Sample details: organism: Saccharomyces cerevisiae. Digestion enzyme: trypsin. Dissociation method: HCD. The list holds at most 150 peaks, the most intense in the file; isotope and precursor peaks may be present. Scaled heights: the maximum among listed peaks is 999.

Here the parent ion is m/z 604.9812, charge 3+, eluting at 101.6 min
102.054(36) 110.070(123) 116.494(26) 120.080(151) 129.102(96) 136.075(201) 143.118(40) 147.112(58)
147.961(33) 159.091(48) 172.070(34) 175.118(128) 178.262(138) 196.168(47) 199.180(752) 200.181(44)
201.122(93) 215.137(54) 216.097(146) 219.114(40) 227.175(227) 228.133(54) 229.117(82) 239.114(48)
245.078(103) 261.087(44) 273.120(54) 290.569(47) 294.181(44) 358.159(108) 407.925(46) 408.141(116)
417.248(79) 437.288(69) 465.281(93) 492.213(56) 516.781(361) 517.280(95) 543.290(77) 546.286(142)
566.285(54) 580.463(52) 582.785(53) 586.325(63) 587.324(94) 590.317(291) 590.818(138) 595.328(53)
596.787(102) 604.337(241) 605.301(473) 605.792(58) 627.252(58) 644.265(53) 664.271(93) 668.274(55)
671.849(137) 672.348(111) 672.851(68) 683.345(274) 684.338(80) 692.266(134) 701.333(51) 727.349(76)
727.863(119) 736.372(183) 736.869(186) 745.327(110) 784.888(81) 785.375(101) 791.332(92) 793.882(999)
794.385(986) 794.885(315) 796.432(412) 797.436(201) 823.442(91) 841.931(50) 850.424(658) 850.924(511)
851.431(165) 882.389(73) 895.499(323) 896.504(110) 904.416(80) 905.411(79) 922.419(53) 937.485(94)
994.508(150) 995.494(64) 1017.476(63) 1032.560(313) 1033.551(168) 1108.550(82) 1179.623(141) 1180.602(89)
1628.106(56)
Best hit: ILDEYFHVLHELER (prob. 99%)
Modified residues: none
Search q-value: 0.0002
Measured neutral mass: 1811.922 Da
Assignments: 102.054: E immonium, 110.070: H immonium, 120.080: F immonium, 136.075: Y immonium, 175.118: y1, 199.180: a2, 200.181: a2 M+1, 201.122: int LD-CO, 227.175: b2, 229.117: int LD, 245.078: int DE, 358.159: int LDE, 408.141: int DEY, 417.248: y3, 516.781: y8^2, 517.280: y8^2 M+1, 546.286: y4, 590.317: y9^2, 590.818: y9^2 M+1, 671.849: y10^2, 672.348: y10^2 M+1, 672.851: y10^2 M+2, 683.345: y5, 736.372: y11^2, 736.869: y11^2 M+1, 785.375: y12-NH3^2, 793.882: y12^2, 794.385: y12^2 M+1, 794.885: y12^2 M+2, 796.432: y6, 797.436: y6 M+1, 850.424: y13^2, 850.924: y13^2 M+1, 851.431: y13^2 M+2, 895.499: y7, 896.504: y7 M+1, 1032.560: y8, 1179.623: y9